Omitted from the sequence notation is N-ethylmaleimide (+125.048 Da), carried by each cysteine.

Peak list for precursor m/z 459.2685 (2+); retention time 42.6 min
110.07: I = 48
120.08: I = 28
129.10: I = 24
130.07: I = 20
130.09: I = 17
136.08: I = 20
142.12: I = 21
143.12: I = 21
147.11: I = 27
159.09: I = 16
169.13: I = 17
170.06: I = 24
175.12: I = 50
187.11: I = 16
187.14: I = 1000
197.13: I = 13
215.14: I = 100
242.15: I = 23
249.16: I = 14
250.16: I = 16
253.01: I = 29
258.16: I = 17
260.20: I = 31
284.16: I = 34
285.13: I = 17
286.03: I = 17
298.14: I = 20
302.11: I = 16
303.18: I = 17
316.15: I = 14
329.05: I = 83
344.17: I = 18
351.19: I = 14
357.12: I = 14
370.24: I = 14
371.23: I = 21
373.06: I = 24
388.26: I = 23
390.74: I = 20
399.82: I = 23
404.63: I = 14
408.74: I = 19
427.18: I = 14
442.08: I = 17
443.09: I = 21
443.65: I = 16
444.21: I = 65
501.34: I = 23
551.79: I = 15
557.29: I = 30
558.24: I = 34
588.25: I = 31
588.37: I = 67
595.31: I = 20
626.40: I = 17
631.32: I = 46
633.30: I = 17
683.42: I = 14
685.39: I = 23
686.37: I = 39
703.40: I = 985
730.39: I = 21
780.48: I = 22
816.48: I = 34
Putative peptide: TIDSLQLK
Estimated probability: 99%
Modifications: none
Molecular formula: C40H72N10O14
Calculated mass: 916.5229 Da
Precursor mass error: -0.5 ppm
Precursor neutral mass: 916.522 Da
Stretches of unproven order: none
Peak annotations:
y1-H2O: 129.10
y1-NH3: 130.09
y1: 147.11
a2: 187.14
b2-H2O: 197.13
b2: 215.14
int(LQ): 242.15
y2: 260.20
int(IDS-H2O): 298.14
int(IDS): 316.15
y3-H2O: 370.24
y3-NH3: 371.23
y3: 388.26
y7^2: 408.74
int(DSLQ): 444.21
y4: 501.34
y5: 588.37
y6-H2O: 685.39
y6-NH3: 686.37
y6: 703.40
y7: 816.48

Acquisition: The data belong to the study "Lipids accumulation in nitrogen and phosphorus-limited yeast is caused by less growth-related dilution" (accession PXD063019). The study's record names Yarrowia lipolytica and Rhodotorula toruloides. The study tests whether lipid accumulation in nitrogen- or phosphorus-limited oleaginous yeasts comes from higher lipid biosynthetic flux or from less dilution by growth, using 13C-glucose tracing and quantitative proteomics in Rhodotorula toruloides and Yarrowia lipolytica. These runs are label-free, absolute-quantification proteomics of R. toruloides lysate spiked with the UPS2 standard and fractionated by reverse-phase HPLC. Experimental condition: strain: IFO0880; material: cells; method: label-free data-dependent acquisition, Orbitrap Fusion Lumos. Proteins were digested with trypsin. The experiment used HCD for fragmentation.